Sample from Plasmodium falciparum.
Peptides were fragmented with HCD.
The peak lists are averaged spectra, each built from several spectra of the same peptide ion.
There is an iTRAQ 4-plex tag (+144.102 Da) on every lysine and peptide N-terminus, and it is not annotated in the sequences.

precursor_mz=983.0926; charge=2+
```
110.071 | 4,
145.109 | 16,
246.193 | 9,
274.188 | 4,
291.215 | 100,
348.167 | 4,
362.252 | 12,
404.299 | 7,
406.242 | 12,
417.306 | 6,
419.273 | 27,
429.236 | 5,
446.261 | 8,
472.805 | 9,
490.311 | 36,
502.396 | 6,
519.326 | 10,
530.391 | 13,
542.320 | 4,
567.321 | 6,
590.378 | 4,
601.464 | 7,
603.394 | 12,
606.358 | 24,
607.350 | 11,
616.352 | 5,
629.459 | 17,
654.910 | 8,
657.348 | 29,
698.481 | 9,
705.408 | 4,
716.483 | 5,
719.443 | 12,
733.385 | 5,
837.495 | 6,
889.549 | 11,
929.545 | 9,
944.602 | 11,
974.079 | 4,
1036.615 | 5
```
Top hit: KLVSLDMSSLIAGAK
Estimated confidence: confident
Competing matches: none
Modifications: only the fixed ones
Chemical formula: C79[13C]9H157N20[15N]3O24S
Theoretical neutral mass: 1964.1706 Da
Matched intensity: 58%
Order taken from the database: S4-D6, M7-L10
Fragment assignments:
```
110.071 | 4 "unassigned",
145.109 | 16 "intact tag",
246.193 | 9 "unassigned",
274.188 | 4 "y1-NH3",
291.215 | 100 "y1",
348.167 | 4 "unassigned",
362.252 | 12 "y2",
404.299 | 7 "unassigned",
406.242 | 12 "unassigned",
417.306 | 6 "b1",
419.273 | 27 "y3",
429.236 | 5 "unassigned",
446.261 | 8 "unassigned",
472.805 | 9 "unassigned",
490.311 | 36 "y4",
502.396 | 6 "a2",
519.326 | 10 "unassigned",
530.391 | 13 "b2",
542.320 | 4 "unassigned",
567.321 | 6 "unassigned",
590.378 | 4 "unassigned",
601.464 | 7 "a3",
603.394 | 12 "y5",
606.358 | 24 "unassigned",
607.350 | 11 "unassigned",
616.352 | 5 "b9-H2O++",
629.459 | 17 "b3",
654.910 | 8 "unassigned",
657.348 | 29 "unassigned",
698.481 | 9 "b4-H2O",
705.408 | 4 "unassigned",
716.483 | 5 "unassigned",
719.443 | 12 "unassigned",
733.385 | 5 "unassigned",
837.495 | 6 "unassigned",
889.549 | 11 "unassigned",
929.545 | 9 "unassigned",
944.602 | 11 "b6",
974.079 | 4 "p-H2O++",
1036.615 | 5 "unassigned"
```